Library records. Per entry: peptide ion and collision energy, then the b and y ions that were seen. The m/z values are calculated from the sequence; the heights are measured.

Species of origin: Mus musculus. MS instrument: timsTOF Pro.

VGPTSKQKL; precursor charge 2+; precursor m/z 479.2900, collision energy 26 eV
    516.350/100 [y4]
    603.382/24 [y5]
    698.383/54 [b7]
    704.430/60 [y6]
    801.483/60 [y7]
    858.504/78 [y8]

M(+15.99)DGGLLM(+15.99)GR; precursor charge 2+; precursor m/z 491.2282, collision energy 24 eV
    320.091/32 [b3]
    377.113/50 [b4]
    379.176/53 [y3]
    492.260/39 [y4]
    603.281/56 [b6]
    605.344/40 [y5]
    662.365/100 [y6]
    719.387/99 [y7]
    834.414/19 [y8]

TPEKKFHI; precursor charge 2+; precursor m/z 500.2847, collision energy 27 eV
    328.150/34 [b3]
    416.229/34 [y3]
    456.245/13 [b4]
    544.324/85 [y4]
    584.340/34 [b5]
    672.419/100 [y5]
    731.409/77 [b6]
    801.462/70 [y6]
    868.468/59 [b7]
    898.515/17 [y7]

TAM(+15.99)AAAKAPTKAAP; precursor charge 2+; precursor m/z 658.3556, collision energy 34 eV
    320.127/60 [b3]
    386.240/35 [y4]
    391.165/45 [b4]
    462.202/100 [b5]
    661.334/55 [b7]
    732.371/50 [b8]
    854.509/49 [y9]
    925.547/32 [y10]
    930.471/55 [b10]

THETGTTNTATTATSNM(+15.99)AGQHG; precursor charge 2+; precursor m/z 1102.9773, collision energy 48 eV
    368.156/100 [b3]
    469.215/51 [y5]
    728.321/48 [b7]
    730.294/35 [y7]
    817.326/18 [y8]
    842.364/56 [b8]
    989.411/35 [y10]
    1014.449/23 [b10]
    1090.458/56 [y11]

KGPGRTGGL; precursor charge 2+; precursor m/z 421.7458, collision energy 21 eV
    347.193/24 [y4]
    496.299/25 [b5]
    503.294/39 [y5]
    560.315/30 [y6]
    597.347/39 [b6]
    657.368/99 [y7]
    714.389/100 [y8]

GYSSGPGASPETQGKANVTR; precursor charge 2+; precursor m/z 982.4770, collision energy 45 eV
    375.235/52 [y3]
    489.278/63 [y4]
    560.315/45 [y5]
    606.252/98 [b7]
    677.289/55 [b8]
    688.410/69 [y6]
    745.432/100 [y7]
    764.321/57 [b9]
    873.490/70 [y8]
    974.538/51 [y9]

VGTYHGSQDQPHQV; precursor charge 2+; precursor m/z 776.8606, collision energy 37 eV
    383.204/71 [y3]
    421.208/57 [b4]
    480.257/55 [y4]
    558.267/63 [b5]
    608.315/100 [y5]
    615.289/55 [b6]
    702.321/44 [b7]
    723.342/45 [y6]
    830.379/49 [b8]
    851.401/54 [y7]
    938.433/61 [y8]
    945.406/30 [b9]
    995.454/26 [y9]
    1073.465/26 [b10]